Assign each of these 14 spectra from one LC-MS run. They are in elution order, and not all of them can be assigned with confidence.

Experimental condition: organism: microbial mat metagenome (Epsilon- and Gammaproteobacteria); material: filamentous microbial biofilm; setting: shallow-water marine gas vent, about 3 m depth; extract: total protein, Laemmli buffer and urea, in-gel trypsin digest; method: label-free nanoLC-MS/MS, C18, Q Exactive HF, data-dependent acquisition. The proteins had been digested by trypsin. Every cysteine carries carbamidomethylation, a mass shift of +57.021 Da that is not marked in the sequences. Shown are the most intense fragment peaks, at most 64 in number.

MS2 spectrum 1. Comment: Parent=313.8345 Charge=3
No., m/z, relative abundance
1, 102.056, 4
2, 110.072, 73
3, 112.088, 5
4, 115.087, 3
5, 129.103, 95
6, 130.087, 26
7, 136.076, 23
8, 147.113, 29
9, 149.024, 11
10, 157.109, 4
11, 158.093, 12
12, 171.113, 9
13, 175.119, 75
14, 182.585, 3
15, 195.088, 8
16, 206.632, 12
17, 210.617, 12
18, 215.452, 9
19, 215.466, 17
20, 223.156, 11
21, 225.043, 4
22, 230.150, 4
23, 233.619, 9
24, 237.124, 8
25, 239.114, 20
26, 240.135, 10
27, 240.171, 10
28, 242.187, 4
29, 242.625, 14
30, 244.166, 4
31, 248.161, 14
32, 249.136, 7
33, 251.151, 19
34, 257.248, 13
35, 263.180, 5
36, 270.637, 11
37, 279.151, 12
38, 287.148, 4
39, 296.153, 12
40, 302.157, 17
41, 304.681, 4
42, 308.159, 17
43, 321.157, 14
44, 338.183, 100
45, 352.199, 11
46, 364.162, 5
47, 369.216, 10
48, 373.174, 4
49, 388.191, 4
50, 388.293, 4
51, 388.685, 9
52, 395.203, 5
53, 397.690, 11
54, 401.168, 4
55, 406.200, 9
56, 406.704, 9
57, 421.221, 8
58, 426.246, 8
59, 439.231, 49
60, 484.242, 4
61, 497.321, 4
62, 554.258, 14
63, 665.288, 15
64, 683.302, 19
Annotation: 175.119 y1, 338.183 y2, 439.231 y3, 554.258 y4, 683.302 y5, 406.200 y6^2, 129.103 b2^2, 157.109 y1-H2O, 158.093 y1-NH3, 321.157 y2-NH3, 421.221 y3-H2O, 665.288 y5-H2O, 397.690 y6-NH3^2, 240.171 b2-NH3, 369.216 b3-NH3, 484.242 b4-NH3, 242.625 b4-NH3^2, 308.159 precursor-NH3^3, 373.174 internal KED, 102.056 imm(E), 112.088 imm(R-NH3), 136.076 imm(Y)
Candidates:
1) KKEDTYR (high)
PTMs: none
Monoisotopic mass: 938.4821 Da
Residues whose order the peaks leave open: none

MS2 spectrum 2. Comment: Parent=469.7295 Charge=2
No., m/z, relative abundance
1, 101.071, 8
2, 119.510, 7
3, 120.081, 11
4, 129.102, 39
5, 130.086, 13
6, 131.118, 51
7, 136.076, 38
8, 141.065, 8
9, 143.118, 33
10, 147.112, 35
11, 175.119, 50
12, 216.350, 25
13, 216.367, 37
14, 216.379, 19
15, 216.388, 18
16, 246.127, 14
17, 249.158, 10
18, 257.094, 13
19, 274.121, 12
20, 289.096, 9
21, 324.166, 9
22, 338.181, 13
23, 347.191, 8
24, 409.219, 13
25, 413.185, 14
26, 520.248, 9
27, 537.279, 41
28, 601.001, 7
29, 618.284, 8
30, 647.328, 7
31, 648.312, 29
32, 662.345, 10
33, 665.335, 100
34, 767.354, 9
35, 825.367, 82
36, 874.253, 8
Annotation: 175.119 y1, 338.181 y2, 409.219 y3, 537.279 y4, 665.335 y5, 825.367 y6, 413.185 y6^2, 274.121 b2, 520.248 y4-NH3, 648.312 y5-NH3, 246.127 a2, 289.096 internal CQ, 101.071 imm(Q), 136.076 imm(Y)
Candidates:
1) LCQQAYR (high)
PTMs: only the fixed ones
Monoisotopic mass: 937.4440 Da
Residues whose order the peaks leave open: none

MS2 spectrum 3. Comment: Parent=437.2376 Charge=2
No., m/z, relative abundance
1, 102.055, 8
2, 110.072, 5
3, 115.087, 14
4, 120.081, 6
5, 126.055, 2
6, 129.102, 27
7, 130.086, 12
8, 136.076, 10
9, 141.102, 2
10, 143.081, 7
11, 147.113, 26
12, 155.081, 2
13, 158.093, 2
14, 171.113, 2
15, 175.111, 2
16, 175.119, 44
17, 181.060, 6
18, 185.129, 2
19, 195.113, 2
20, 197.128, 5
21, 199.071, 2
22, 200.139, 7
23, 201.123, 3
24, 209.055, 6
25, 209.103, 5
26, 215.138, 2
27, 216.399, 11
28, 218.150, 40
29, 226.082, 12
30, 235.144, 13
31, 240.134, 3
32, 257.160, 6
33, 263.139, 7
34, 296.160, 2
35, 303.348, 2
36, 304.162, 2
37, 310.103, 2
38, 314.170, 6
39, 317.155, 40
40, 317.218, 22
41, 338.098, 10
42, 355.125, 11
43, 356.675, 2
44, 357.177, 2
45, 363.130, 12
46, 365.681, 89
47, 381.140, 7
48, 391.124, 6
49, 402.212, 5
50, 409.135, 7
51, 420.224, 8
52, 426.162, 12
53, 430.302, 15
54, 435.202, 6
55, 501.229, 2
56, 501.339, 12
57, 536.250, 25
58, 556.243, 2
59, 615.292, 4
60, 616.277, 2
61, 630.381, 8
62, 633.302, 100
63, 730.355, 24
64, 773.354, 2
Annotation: none made
Candidates: no peptide assigned

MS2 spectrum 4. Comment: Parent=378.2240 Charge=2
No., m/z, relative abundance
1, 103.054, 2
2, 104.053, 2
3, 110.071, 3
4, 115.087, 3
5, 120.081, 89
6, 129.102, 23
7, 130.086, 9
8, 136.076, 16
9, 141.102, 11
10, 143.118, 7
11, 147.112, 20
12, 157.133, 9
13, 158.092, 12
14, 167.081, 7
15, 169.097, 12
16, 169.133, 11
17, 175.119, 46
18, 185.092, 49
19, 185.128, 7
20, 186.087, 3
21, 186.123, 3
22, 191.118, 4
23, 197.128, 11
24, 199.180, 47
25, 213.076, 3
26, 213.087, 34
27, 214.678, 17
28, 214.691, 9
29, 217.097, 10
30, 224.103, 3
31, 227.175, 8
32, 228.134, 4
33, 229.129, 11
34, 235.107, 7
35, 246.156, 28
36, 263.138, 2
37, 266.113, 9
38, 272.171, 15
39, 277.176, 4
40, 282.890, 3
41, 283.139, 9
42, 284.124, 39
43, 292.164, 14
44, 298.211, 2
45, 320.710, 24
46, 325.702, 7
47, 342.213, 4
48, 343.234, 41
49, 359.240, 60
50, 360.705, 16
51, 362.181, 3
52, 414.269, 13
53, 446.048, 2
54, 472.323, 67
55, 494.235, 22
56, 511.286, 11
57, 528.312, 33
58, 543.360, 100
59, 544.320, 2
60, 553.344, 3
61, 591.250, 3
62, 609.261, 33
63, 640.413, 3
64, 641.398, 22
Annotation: 175.119 y1, 246.156 y2, 359.240 y3, 472.323 y4, 543.360 y5, 640.413 y6, 320.710 y6^2, 213.087 b2, 284.124 b3, 158.092 y1-NH3, 229.129 y2-NH3, 342.213 y3-NH3, 266.113 b3-H2O, 185.092 a2, 141.102 internal PA-CO, 157.133 internal AL-CO, 169.097 internal PA, 185.128 internal AL, 199.180 internal LI-CO, 227.175 internal LI, 298.211 internal ALI
Candidates:
1) DPALIAR (fairly high)
PTMs: none
Monoisotopic mass: 754.4337 Da
Residues whose order the peaks leave open: none

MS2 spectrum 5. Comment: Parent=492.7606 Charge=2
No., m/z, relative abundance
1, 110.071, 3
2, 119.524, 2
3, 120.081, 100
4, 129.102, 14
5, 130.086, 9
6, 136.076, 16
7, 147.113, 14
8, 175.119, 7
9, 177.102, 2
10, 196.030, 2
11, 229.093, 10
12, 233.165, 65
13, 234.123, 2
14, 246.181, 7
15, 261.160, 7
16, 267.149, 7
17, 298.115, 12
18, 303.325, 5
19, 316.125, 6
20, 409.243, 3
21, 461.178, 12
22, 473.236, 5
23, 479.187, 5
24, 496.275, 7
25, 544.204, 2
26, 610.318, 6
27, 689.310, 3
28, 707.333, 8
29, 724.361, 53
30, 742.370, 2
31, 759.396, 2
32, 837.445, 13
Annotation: 147.113 y1, 246.181 y2, 409.243 y3, 496.275 y4, 610.318 y5, 724.361 y6, 837.445 y7, 261.160 b2, 129.102 y1-H2O, 130.086 y1-NH3, 707.333 y6-NH3, 233.165 a2, 229.093 internal NN, 298.115 internal NNS-H2O, 316.125 internal NNS, 479.187 internal NNSY, 120.081 imm(F), 136.076 imm(Y)
Candidates:
1) FINNSYVK (high)
PTMs: none
Monoisotopic mass: 983.5076 Da
Residues whose order the peaks leave open: none

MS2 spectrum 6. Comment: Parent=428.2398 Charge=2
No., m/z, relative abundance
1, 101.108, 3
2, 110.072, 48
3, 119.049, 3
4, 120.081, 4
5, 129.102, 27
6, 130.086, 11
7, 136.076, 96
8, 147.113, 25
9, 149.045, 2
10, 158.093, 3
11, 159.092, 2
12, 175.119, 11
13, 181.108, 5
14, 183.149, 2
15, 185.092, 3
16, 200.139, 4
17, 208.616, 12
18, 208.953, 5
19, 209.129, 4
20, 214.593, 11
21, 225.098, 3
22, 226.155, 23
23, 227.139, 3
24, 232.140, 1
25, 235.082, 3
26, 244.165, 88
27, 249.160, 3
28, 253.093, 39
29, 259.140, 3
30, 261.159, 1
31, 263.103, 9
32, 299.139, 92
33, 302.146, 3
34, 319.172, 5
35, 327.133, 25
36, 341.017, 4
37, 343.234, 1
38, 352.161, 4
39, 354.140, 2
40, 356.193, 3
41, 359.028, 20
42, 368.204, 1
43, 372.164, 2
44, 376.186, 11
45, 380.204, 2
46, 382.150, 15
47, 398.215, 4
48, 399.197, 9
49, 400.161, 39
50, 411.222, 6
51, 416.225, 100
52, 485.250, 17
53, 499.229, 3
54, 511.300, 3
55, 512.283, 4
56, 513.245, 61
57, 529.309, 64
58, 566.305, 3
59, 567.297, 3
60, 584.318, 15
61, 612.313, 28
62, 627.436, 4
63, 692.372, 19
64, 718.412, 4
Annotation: 147.113 y1, 244.165 y2, 718.412 y6, 253.093 b2, 612.313 b5, 129.102 y1-H2O, 130.086 y1-NH3, 226.155 y2-H2O, 227.139 y2-NH3, 235.082 b2-H2O, 225.098 a2, 584.318 a5, 101.108 imm(K), 110.072 imm(H), 120.081 imm(F)
Candidates:
1) HDLVFPK (very low)
2) HDLFVPK (very low)
The order of two neighbouring residues is in doubt.
Apparently also in the isolation window: YYLPSGR [z=2] - 175.119 y1, 232.140 y2, 319.172 y3, 327.133 b2, 416.225 y4, 529.309 y5, 692.372 y6

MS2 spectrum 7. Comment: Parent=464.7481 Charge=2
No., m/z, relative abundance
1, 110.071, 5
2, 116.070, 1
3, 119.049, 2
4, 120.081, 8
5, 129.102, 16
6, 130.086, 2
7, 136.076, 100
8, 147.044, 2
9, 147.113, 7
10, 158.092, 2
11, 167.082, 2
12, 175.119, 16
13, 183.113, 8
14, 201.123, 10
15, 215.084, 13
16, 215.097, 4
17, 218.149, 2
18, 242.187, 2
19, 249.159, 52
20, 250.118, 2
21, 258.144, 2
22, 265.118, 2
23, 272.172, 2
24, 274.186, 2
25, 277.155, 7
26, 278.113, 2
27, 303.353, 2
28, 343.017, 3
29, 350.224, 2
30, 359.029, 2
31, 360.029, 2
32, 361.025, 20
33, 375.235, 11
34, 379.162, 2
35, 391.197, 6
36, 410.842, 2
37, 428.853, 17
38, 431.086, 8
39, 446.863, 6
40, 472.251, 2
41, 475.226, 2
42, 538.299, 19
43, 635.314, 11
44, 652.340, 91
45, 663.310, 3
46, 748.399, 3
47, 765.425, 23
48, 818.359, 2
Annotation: 175.119 y1, 274.186 y2, 375.235 y3, 538.299 y4, 652.340 y5, 765.425 y6, 277.155 b2, 391.197 b3, 158.092 y1-NH3, 635.314 y5-NH3, 748.399 y6-NH3, 249.159 a2, 183.113 internal TV-H2O, 201.123 internal TV, 250.118 internal NY-CO, 265.118 internal YT, 278.113 internal NY, 379.162 internal NYT, 136.076 imm(Y)
Candidates:
1) YLNYTVR (high)
PTMs: none
Monoisotopic mass: 927.4814 Da
Residues whose order the peaks leave open: none

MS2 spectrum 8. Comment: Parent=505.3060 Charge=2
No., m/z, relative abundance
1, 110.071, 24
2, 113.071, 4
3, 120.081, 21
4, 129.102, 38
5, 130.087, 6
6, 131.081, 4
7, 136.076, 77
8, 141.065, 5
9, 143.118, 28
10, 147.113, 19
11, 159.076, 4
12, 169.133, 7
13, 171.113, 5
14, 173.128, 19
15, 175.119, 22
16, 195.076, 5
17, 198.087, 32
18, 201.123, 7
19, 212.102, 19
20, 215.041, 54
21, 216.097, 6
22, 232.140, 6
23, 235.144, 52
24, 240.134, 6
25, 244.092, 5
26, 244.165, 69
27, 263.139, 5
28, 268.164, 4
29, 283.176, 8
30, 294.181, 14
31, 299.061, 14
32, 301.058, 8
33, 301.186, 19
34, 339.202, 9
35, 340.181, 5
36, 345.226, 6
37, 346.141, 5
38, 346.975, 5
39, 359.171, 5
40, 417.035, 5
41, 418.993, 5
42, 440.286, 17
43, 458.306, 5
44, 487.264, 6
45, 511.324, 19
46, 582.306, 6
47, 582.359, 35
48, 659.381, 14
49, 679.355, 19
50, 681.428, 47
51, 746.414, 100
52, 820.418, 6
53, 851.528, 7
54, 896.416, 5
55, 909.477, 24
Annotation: none made
Candidates: none found

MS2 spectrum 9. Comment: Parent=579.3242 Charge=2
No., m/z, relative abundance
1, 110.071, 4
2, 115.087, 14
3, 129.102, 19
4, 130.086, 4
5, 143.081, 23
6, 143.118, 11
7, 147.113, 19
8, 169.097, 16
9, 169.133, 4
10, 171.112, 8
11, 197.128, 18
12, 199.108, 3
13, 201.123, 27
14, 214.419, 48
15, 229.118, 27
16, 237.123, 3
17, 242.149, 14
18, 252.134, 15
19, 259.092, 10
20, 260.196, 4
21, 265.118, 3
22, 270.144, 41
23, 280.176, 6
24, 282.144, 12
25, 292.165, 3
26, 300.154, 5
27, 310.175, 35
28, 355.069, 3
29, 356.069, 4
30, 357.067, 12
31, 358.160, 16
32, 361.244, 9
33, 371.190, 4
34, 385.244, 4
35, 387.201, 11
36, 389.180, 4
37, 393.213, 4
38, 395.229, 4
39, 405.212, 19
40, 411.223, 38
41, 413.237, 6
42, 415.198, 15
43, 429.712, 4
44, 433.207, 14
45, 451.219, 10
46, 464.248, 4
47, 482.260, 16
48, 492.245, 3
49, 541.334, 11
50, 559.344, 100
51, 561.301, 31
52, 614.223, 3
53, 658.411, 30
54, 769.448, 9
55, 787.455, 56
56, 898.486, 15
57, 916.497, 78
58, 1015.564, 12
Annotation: 147.113 y1, 260.196 y2, 361.244 y3, 559.344 y5, 280.176 y5^2, 658.411 y6, 787.455 y7, 916.497 y8, 1015.564 y9, 143.081 b2, 242.149 b3, 371.190 b4, 129.102 y1-H2O, 130.086 y1-NH3, 541.334 y5-H2O, 769.448 y7-H2O, 898.486 y8-H2O, 115.087 a2, 143.118 internal AV-CO, 169.133 internal VP-CO, 171.112 internal AV, 197.128 internal VP, 199.108 internal PT, 201.123 internal VE-CO, 229.118 internal VE, 259.092 internal EE, 282.144 internal AVE-H2O, 300.154 internal AVE, 358.160 internal VEE, 413.237 internal PTTL
Candidates:
1) AAVEEVPTTLK (high)
PTMs: none
Monoisotopic mass: 1156.6340 Da
Residues whose order the peaks leave open: P7-T8

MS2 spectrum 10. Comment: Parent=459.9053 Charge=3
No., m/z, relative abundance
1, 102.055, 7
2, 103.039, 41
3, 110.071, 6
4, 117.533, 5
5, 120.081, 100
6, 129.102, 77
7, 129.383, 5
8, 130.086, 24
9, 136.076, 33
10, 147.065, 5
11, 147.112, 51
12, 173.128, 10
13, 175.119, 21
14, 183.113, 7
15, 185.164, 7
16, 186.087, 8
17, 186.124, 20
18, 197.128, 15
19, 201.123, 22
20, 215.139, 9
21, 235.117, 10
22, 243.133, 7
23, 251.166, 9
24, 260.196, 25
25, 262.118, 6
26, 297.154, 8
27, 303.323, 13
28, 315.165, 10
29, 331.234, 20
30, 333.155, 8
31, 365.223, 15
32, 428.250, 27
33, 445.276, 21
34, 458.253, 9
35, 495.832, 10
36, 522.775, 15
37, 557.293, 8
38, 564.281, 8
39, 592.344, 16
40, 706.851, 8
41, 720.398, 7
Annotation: 147.112 y1, 260.196 y2, 331.234 y3, 445.276 y4, 592.344 y5, 186.124 b2, 315.165 b3, 428.250 b4, 557.293 b5, 129.102 y1-H2O, 130.086 y1-NH3, 297.154 b3-H2O, 186.087 internal NA, 215.139 internal EL-CO, 243.133 internal EL, 262.118 internal NF, 333.155 internal FNA, 102.055 imm(E), 120.081 imm(F)
Candidates:
1) GKELEDNFNAIK (high)
PTMs: none
Monoisotopic mass: 1376.6936 Da
Residues whose order the peaks leave open: G1-K2, D6-N7

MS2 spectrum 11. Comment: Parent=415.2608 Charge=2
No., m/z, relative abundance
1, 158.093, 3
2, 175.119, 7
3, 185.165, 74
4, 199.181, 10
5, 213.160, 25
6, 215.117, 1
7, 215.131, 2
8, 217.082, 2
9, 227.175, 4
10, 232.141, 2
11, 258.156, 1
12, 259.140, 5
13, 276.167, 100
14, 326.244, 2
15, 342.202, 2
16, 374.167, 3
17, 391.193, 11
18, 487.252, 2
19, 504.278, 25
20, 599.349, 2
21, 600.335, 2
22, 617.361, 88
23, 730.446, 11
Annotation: 175.119 y1, 276.167 y2, 391.193 y3, 504.278 y4, 617.361 y5, 730.446 y6, 213.160 b2, 326.244 b3, 158.093 y1-NH3, 258.156 y2-H2O, 259.140 y2-NH3, 374.167 y3-NH3, 487.252 y4-NH3, 599.349 y5-H2O, 600.335 y5-NH3, 185.165 a2, 199.181 internal IL-CO, 217.082 internal DT, 227.175 internal IL, 342.202 internal LLD
Candidates:
1) VILLDTR (very low)
2) VLLLDTR (very low)
3) VLLIDTR (very low)
The I/L forms fit the peaks equally well.

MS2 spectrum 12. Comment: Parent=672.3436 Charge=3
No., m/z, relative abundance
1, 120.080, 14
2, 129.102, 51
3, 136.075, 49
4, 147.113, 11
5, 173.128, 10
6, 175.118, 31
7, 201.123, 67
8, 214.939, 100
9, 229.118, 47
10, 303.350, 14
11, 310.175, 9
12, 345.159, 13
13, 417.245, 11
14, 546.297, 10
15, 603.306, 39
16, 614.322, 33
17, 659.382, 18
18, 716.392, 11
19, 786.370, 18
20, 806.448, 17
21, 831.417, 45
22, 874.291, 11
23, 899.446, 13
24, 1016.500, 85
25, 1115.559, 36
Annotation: none made
Candidates: unknown

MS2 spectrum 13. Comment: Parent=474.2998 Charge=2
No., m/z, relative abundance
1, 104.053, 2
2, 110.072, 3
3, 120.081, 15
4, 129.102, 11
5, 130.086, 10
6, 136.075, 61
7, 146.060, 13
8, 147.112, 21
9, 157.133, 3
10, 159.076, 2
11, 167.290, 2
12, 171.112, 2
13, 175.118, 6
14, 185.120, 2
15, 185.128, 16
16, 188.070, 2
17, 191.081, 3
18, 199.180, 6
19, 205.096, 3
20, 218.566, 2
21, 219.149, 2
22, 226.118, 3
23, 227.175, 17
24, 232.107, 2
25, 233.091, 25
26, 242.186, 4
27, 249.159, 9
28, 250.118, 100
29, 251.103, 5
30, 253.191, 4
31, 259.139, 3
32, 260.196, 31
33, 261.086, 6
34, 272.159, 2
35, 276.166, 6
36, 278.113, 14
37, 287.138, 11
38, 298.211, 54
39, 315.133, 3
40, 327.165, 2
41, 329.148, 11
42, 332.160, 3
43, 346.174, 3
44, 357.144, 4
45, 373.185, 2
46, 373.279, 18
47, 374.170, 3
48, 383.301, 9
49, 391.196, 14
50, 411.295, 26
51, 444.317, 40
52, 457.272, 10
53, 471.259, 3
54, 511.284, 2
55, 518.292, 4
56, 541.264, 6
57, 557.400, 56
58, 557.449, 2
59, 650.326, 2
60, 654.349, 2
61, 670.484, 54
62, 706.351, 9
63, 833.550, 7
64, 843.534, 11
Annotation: 147.112 y1, 260.196 y2, 373.279 y3, 444.317 y4, 557.400 y5, 670.484 y6, 833.550 y7, 278.113 b2, 391.196 b3, 129.102 y1-H2O, 130.086 y1-NH3, 242.186 y2-H2O, 261.086 b2-NH3, 373.185 b3-H2O, 374.170 b3-NH3, 250.118 a2, 157.133 internal IA-CO, 185.128 internal IA, 199.180 internal LI-CO, 227.175 internal LI, 298.211 internal LIA, 411.295 internal LIAL, 136.075 imm(Y)
Candidates:
1) NYLIALLK (low)
2) NYLIALIK (low)
The I/L forms fit the peaks equally well.

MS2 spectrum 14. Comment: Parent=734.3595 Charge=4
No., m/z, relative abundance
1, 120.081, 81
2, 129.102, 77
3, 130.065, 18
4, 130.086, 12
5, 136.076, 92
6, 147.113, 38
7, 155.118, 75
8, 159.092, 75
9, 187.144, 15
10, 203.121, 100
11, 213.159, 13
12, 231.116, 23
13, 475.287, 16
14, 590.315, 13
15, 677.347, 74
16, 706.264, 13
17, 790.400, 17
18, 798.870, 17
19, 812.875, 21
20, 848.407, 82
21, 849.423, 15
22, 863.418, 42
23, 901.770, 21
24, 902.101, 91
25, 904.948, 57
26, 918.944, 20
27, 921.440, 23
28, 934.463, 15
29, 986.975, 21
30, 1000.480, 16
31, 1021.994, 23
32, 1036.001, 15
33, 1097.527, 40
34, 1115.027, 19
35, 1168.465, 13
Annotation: none made
Candidates: none found